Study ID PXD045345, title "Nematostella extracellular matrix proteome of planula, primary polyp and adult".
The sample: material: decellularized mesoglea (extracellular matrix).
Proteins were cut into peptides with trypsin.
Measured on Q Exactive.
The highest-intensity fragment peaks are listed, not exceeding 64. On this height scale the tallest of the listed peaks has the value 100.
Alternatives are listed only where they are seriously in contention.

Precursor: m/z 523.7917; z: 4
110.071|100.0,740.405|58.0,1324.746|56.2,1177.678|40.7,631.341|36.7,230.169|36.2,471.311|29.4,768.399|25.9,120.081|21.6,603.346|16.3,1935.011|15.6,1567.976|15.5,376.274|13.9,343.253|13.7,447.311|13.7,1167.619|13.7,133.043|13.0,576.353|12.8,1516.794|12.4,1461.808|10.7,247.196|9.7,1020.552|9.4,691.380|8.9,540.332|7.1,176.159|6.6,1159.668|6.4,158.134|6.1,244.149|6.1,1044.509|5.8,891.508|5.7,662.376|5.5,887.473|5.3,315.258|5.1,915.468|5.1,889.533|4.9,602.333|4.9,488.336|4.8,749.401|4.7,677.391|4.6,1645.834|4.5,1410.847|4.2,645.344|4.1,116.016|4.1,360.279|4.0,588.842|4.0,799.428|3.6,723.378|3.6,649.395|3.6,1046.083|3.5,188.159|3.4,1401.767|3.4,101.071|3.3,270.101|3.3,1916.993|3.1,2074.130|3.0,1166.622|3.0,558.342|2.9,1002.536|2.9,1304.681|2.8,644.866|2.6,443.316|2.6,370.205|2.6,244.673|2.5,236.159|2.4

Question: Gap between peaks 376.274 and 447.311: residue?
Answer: For a gap of 71.037, the match is alanine (A), with residue mass 71.037.

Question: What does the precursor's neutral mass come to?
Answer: 2091.138 Da. Working: subtract the proton mass 1.00728 from the m/z, then multiply by 4.

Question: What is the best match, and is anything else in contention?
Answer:
  [TMT6plex]-IQC[Carbamidomethyl]HFEK[TMT6plex]DEAK[TMT6plex] (confidence 99%)

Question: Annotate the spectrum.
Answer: 101.07 is imm(Q), 110.07 is imm(H), 120.08 is imm(F), 133.04 is imm(C(cam)), 230.17 is cleaved tag, 315.26 is a1, 343.25 is b1, 376.27 is y1, 443.32 is a2, 447.31 is y2, 471.31 is b2, 558.34 is y3-H2O, 576.35 is y3, 602.33 is int EK[TMT6plex]D, 603.35 is a3, 631.34 is b3, 691.38 is y4, 740.41 is a4, 749.40 is int FEK[TMT6plex]D, 768.40 is b4, 887.47 is a5, 915.47 is b5, 1044.51 is b6, 1159.67 is y6-H2O, 1177.68 is y6, 1324.75 is y7, 1401.77 is b7, 1461.81 is y8, 1516.79 is b8, 1645.83 is b9